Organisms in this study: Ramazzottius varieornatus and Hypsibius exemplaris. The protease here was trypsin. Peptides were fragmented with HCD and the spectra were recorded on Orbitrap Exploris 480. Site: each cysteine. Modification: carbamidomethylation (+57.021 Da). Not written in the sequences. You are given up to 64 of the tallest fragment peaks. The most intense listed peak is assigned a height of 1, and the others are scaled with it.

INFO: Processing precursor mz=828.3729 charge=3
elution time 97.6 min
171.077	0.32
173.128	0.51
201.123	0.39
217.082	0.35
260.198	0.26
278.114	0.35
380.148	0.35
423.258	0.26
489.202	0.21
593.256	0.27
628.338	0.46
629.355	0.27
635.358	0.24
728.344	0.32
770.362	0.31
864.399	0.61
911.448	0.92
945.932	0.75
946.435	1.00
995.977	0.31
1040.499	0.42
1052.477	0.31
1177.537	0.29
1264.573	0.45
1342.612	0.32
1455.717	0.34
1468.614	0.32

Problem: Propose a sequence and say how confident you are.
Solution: TDYNVYSTFQSHEPEFDYLK
Posterior probability: 0.99

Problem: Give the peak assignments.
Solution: y2 at 260.198; y3 at 423.258; y7 at 911.448; y8 at 1040.499; y9 at 1177.537; y10 at 1264.573; y12^2 at 770.362; y14^2 at 864.399; y15^2 at 945.932; y17^2 at 1052.477; b2 at 217.082; b3 at 380.148; b5 at 593.256; internal-YN at 278.114; internal-PEFD at 489.202; y15^2 13C at 946.435